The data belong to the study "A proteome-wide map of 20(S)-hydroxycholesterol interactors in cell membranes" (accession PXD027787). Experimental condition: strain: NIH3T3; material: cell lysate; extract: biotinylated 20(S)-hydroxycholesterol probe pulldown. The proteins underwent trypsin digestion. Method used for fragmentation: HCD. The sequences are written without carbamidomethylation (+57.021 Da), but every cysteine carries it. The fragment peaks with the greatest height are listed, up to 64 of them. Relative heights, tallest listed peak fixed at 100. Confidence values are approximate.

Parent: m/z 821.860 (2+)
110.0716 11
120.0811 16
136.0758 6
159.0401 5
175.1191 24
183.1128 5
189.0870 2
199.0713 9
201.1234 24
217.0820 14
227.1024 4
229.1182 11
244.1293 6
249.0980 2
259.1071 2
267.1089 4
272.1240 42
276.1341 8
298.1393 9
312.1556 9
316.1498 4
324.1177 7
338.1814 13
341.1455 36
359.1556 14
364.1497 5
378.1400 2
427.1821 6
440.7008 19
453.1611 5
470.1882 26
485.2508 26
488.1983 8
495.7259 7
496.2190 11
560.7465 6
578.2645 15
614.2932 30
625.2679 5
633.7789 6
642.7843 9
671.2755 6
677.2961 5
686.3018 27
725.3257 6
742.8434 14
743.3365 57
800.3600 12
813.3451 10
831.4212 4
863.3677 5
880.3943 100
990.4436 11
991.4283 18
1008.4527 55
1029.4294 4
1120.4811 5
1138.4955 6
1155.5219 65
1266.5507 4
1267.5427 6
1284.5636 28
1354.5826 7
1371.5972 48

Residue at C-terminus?
The residue is arginine (R).

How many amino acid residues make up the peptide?
12 amino acid residues.

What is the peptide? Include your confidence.
[Carbamyl]-DISEFQHEEFYR - 0.90

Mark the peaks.
110.0716	H immonium
120.0811	F immonium
136.0758	Y immonium
159.0401	b1+
175.1191	y1+
183.1128	int. IS-H2O
189.0870	int. SE-CO
199.0713	int. SE-H2O
201.1234	int. IS
217.0820	int. SE
244.1293	a2+
249.0980	int. HE-H2O
267.1089	int. HE
272.1240	b2+
276.1341	int. FQ
338.1814	y2+
341.1455	b3-H2O+
359.1556	b3+
364.1497	int. SEF
440.7008	y6++
470.1882	b4-H2O+
485.2508	y3+
488.1983	b4+
495.7259	y7-H2O++
496.2190	y7-NH3++
578.2645	y8++
614.2932	y4+
633.7789	y9-H2O++
642.7843	y9++
677.2961	y10-H2O++
686.3018	y10++
725.3257	y5-H2O+
742.8434	y11++
743.3365	y5+
813.3451	prec-NH3++
863.3677	y6-NH3+
880.3943	y6+
990.4436	y7-H2O+
991.4283	y7-NH3+
1008.4527	y7+
1029.4294	b8+
1138.4955	y8-NH3+
1155.5219	y8+
1266.5507	y9-H2O+
1267.5427	y9-NH3+
1284.5636	y9+
1371.5972	y10+